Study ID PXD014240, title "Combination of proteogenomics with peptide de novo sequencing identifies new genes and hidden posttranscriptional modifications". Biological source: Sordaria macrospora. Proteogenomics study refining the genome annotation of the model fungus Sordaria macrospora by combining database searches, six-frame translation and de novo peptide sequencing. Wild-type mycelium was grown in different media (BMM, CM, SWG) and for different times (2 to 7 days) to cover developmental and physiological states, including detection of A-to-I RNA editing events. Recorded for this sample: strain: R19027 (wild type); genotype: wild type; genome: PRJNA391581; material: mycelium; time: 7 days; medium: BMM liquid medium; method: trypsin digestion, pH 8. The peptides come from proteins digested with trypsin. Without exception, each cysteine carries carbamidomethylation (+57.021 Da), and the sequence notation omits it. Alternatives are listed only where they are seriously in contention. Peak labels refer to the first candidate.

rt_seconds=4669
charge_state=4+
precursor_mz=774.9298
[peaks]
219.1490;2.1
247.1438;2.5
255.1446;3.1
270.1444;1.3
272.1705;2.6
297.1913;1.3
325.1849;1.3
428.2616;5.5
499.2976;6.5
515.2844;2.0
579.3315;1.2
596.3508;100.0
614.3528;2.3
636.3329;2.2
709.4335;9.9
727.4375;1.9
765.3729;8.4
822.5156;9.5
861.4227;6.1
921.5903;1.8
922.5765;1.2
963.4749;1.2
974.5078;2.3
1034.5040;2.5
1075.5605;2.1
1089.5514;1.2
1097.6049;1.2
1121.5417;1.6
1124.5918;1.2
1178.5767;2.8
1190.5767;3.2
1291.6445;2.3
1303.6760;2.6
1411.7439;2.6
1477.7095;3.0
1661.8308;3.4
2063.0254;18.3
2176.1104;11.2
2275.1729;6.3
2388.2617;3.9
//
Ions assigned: y2-NH3 at 255.1446, b3-H2O at 270.1444, y2 at 272.1705, internal-PAGV at 325.1849, y4 at 428.2616, y5 at 499.2976, y6 at 596.3508, b6 at 636.3329, y7 at 709.4335, b7 at 765.3729, y8 at 822.5156, y9 at 921.5903, b9 at 963.4749, b10 at 1034.5040, b11 at 1121.5417, b12 at 1178.5767, b13 at 1291.6445, b15 at 1477.7095, b17 at 1661.8308, b21 at 2063.0254, b22 at 2176.1104, b23 at 2275.1729, b24 at 2388.2617
Shortlist:
1. STVKGYEPTASGLADALKGSEIVLIPAGVPR | firm, 99%
Elemental formula: C138H230N36O44
Monoisotopic mass: 3095.6867 Da
Explained intensity: 85%
Taxon: Sordaria macrospora
Measured neutral mass: 3095.690 Da